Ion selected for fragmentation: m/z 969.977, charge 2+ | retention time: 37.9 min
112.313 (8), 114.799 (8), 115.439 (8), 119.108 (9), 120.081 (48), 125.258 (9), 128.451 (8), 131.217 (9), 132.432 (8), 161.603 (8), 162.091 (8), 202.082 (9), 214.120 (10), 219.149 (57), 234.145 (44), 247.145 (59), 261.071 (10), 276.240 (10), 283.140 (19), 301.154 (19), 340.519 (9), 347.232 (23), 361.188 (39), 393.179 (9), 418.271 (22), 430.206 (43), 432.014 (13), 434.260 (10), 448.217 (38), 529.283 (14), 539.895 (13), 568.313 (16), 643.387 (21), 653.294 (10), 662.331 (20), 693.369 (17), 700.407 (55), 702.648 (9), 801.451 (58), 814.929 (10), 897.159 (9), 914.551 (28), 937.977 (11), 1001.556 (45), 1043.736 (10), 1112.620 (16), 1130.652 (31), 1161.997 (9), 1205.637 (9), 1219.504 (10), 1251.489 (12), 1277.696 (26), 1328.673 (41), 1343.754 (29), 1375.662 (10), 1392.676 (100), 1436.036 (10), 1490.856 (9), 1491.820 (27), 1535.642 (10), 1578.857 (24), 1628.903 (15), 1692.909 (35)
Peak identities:
mz,ion
234.145,y2+ +SK
347.232,y3+ +I
418.271,y4+ +A
643.387,y6+ +PQ
700.407,y7+ +G
801.451,y8+ +T
914.551,y9+ +L
1001.556,y10+ +S
1392.676,y13+ +DM(ox)E
247.145,b2+ +FV
361.188,b3+ +N
448.217,b4+ +S
662.331,b6+ +VD
1112.620,y11-H2O+
1328.673,y13-CH4SO+
1375.662,y13-NH3+
430.206,b4-H2O+
529.283,b5-H2O+
219.149,a2+
937.977,precursor-CH4SO++
202.082,NS internal
214.120,VN internal
283.140,GPQ internal
301.154,VNS internal
120.081,Imm-F
Sequences that fit:
1. FVNSVDM(ox)ESLTGPQAISK	99%
Modified residues: oxidation on M7
Chemical formula: C83H135N21O30S
Calculated monoisotopic mass: 1937.9404 Da
Matched intensity: 63%
Protein: Tensin-1 (TNS1, Q9HBL0)
Neutral mass: 1937.939 Da
Residues the ladder does not order: F1-V2, M7-E8, P13-Q14, S17-K18

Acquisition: Organism of origin: Homo sapiens. MS2 fragmentation method: HCD.